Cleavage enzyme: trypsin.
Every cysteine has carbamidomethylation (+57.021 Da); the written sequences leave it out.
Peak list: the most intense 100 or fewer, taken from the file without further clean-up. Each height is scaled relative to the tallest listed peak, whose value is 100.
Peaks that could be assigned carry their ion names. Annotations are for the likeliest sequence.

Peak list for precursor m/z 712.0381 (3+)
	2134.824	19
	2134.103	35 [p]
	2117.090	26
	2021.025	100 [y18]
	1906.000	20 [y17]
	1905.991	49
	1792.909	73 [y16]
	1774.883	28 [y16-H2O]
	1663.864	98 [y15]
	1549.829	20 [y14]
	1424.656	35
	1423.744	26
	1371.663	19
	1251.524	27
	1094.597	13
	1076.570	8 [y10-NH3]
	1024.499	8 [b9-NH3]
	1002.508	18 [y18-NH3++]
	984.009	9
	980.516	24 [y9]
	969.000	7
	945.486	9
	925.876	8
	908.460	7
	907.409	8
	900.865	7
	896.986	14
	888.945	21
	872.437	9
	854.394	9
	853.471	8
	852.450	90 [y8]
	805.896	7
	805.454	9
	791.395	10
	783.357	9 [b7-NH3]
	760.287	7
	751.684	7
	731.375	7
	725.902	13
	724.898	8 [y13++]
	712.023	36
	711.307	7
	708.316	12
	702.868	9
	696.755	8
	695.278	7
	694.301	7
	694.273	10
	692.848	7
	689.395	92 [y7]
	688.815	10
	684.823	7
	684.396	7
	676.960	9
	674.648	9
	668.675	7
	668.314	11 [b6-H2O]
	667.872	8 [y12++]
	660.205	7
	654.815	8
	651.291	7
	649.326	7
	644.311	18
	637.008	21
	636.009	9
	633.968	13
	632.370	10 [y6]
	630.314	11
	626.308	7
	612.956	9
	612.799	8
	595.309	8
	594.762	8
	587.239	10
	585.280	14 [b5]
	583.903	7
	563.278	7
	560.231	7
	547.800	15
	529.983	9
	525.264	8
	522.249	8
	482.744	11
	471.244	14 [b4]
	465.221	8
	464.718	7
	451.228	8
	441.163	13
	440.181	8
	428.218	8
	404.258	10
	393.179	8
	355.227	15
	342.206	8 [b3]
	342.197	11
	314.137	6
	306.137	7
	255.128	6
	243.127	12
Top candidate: IDIENTNQILQYGAGTQKK
Certainty: firm, 99%
Mods: none
Formula: C92H152N26O32
Error: -6.6 ppm
Intensity explained: 44%
Bond coverage: 11 of 18